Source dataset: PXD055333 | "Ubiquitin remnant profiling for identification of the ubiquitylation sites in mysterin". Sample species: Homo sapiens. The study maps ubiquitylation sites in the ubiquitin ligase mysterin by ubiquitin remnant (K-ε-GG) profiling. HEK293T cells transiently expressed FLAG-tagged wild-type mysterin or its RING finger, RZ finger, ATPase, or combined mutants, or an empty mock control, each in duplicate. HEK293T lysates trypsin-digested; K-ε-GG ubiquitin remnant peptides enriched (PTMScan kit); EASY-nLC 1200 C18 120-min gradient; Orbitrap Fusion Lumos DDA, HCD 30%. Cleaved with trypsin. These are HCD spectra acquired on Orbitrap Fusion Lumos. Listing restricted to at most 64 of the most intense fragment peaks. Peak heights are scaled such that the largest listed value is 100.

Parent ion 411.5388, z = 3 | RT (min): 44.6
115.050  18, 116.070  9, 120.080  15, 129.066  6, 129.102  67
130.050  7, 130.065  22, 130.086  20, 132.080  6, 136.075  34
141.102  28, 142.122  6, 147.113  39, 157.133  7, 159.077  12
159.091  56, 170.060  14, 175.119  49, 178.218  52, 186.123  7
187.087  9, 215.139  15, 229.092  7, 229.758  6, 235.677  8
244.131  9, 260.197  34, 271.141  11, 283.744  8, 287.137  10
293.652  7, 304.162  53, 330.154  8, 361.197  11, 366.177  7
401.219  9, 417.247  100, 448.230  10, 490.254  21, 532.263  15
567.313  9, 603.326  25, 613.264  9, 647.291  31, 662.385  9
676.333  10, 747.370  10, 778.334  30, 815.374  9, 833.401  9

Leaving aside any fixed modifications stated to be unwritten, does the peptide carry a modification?
Yes, it is modified: a diglycine remnant of ubiquitin on K3.

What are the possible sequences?
- TGK[GG]DNWLER (confidence 0.99)

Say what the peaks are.
159.077 b2
159.091 imm. W
175.119 y1
287.137 y2-NH3
293.652 y4-NH3++
304.162 y2
401.219 b3
417.247 y3
603.326 y4
613.264 b5-NH3
815.374 y6-NH3

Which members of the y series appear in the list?
y1, y2, y3 and y4.

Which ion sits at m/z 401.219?
The signal at m/z 401.219 corresponds to b3, namely the first 3 residues (TGK), charge 1+.

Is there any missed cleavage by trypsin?
None were missed.

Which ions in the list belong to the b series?
b2 and b3.